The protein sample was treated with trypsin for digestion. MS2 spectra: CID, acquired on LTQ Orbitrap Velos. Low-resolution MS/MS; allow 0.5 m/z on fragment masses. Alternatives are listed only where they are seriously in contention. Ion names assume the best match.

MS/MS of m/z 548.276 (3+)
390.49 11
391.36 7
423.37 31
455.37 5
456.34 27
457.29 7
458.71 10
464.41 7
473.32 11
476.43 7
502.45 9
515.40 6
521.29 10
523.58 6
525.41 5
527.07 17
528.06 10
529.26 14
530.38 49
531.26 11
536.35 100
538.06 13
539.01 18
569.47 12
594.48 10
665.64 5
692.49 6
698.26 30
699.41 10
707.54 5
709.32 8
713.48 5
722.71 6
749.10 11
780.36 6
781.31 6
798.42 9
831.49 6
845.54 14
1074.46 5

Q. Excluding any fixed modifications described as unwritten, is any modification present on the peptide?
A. Yes, it has oxidation on M8.

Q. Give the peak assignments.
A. y7^2 = 423.37 | y4 = 456.34 | y4 M+1 = 457.29 | y8^2 = 458.71 | b8-H2O^2 = 464.41 | b8^2 = 473.32 | y9^2 = 502.45 | b4-NH3 = 536.35 | b9^2 = 538.06 | y5 = 569.47 | b10^2 = 594.48 | b12^2 = 692.49 | b6-H2O = 709.32 | b13^2 or y13-H2O^2 = 749.10 | b7-H2O = 780.36 | b7 = 798.42 | y7 = 845.54 | b9 = 1074.46

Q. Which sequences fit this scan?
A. QFNYSSAM(ox)EIPVLK, probability 0.99

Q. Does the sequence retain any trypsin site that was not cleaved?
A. None.